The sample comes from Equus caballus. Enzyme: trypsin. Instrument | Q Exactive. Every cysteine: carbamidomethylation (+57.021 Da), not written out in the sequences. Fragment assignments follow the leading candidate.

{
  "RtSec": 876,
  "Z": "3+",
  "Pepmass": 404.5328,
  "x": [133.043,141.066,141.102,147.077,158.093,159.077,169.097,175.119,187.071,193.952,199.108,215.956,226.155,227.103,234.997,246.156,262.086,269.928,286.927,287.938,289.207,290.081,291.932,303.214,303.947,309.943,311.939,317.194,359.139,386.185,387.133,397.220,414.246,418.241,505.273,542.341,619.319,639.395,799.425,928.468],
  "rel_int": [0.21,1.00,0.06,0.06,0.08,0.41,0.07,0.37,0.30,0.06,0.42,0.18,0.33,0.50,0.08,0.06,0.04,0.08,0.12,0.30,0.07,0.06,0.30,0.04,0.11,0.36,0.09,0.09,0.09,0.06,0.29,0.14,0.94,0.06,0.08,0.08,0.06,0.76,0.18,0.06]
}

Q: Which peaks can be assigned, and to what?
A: y1 +R 175.119, y2 +A 246.156, y3 +A 317.194, y4 +P 414.246, y5 +K 542.341, y6 +P 639.395, y7 +C 799.425, y8 +E 928.468, b2 +AD 187.071, y1-NH3 158.093, y4-NH3 397.220, a2 159.077, internal PA-CO 141.102, internal PA 169.097, internal PE-CO 199.108, internal PK 226.155, internal PE 227.103, internal EC-CO 262.086, internal EC 290.081, internal CPK 386.185, internal PEC 387.133, C(cam) immonium 133.043

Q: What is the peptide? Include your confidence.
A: ADPECPKPAAR
Confidence in the match: near certain, 99%

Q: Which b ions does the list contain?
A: b2.

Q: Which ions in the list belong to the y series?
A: y1, y2, y3, y4, y5, y6, y7 and y8.

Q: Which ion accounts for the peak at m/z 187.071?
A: m/z 187.071: b2, the first 2 residues (AD), charge 1+.